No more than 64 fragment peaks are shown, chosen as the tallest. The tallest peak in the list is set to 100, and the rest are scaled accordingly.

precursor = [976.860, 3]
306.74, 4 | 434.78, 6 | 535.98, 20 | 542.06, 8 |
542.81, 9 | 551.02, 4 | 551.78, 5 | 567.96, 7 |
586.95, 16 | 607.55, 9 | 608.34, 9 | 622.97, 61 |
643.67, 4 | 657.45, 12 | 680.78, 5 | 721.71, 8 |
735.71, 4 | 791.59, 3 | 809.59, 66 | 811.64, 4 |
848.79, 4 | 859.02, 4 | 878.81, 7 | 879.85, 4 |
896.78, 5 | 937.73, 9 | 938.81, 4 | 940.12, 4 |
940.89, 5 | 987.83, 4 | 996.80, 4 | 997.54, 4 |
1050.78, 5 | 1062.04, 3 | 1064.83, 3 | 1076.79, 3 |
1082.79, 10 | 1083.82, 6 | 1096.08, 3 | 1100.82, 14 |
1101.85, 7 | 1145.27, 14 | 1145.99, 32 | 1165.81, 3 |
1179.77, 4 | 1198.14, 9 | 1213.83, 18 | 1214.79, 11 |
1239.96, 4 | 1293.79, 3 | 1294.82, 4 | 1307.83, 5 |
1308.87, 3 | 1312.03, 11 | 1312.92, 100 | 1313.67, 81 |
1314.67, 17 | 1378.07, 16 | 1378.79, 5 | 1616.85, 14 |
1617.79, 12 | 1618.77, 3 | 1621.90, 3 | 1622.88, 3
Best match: (tmt)-NWINETILVPLVQEIESVSTQMR, fairly high, 90%
Modified residues: a TMT 6/10/11-plex tag on the N-terminus | Molecular formula: C127[13C]4H215N32[15N]O40S | Calculated mass: 2927.5629 Da | Bond coverage: 11 of 22 | Protein match: Transmembrane protein 209 (TMEM209, Q96SK2) | Protein's organism: Homo sapiens | Precursor neutral mass: 2927.558 Da | Order not shown by the fragments: N1-I3, N4-I7, P10-V12, E16-S17, V18-S19, T20-M22
Matched peaks:
306.74, 4 [n/a] | 434.78, 6 [n/a] | 535.98, 20 [n/a] | 542.06, 8 [n/a] |
542.81, 9 [n/a] | 551.02, 4 [n/a] | 551.78, 5 [n/a] | 567.96, 7 [n/a] |
586.95, 16 [n/a] | 607.55, 9 [b8^2+] | 608.34, 9 [n/a] | 622.97, 61 [n/a] |
643.67, 4 [b3] | 657.45, 12 [n/a] | 680.78, 5 [n/a] | 721.71, 8 [y6] |
735.71, 4 [n/a] | 791.59, 3 [y7-NH3] | 809.59, 66 [n/a] | 811.64, 4 [b12^2+] |
848.79, 4 [n/a] | 859.02, 4 [n/a] | 878.81, 7 [n/a] | 879.85, 4 [n/a] |
896.78, 5 [n/a] | 937.73, 9 [y8] | 938.81, 4 [y8 13C] | 940.12, 4 [b14^2+] |
940.89, 5 [n/a] | 987.83, 4 [n/a] | 996.80, 4 [b15^2+] | 997.54, 4 [n/a] |
1050.78, 5 [y9] | 1062.04, 3 [n/a] | 1064.83, 3 [n/a] | 1076.79, 3 [n/a] |
1082.79, 10 [b7-H2O] | 1083.82, 6 [n/a] | 1096.08, 3 [n/a] | 1100.82, 14 [b7] |
1101.85, 7 [b7 13C] | 1145.27, 14 [b18-H2O^2+] | 1145.99, 32 [n/a] | 1165.81, 3 [n/a] |
1179.77, 4 [y10] | 1198.14, 9 [b19^2+] | 1213.83, 18 [b8] | 1214.79, 11 [b8 13C] |
1239.96, 4 [n/a] | 1293.79, 3 [n/a] | 1294.82, 4 [b9-H2O] | 1307.83, 5 [y11] |
1308.87, 3 [y11 13C] | 1312.03, 11 [n/a] | 1312.92, 100 [b9] | 1313.67, 81 [n/a] |
1314.67, 17 [n/a] | 1378.07, 16 [b22^2+] | 1378.79, 5 [n/a] | 1616.85, 14 [y14] |
1617.79, 12 [y14 13C] | 1618.77, 3 [n/a] | 1621.90, 3 [n/a] | 1622.88, 3 [n/a]

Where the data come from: In terms of species, the sample is from Homo sapiens. Digestion was done with trypsin. Mass spectrometer Orbitrap Fusion Lumos, fragmentation CID. Fragment masses are of low resolution, good to about 0.5 m/z.